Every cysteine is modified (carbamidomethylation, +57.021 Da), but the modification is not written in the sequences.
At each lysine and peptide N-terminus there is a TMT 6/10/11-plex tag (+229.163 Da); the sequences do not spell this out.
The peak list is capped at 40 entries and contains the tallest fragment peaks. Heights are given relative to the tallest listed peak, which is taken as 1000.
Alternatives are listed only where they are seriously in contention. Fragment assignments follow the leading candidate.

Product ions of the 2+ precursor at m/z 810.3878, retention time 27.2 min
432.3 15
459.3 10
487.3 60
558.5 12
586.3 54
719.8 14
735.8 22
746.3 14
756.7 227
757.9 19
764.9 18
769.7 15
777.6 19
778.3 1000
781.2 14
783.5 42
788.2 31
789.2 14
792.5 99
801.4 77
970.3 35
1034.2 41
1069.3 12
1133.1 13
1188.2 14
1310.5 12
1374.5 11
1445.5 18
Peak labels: b2 = 487.3, b3 = 586.3, y7-18 = 788.2, precursor-18^2+ = 801.4, y9 = 1034.2, b11 = 1445.5
Possible sequences:
* QEVPMCTGPESR (40%)
* QEVPM[+15.9949]CTGPEAR (15%)
* none of these (45%)

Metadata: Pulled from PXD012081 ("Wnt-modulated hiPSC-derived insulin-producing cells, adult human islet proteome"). Sampled organism(s): Homo sapiens. Experimental condition: run type: fraction series; material: hiPSC-derived pancreatic endocrine cells and adult pancreatic islets (mixed in TMT pool); extract: basic pH reversed-phase peptide fraction. Proteolysis was carried out with trypsin. Run on Orbitrap Fusion, fragmented with CID. The fragment scans are low resolution (about ±0.5 m/z).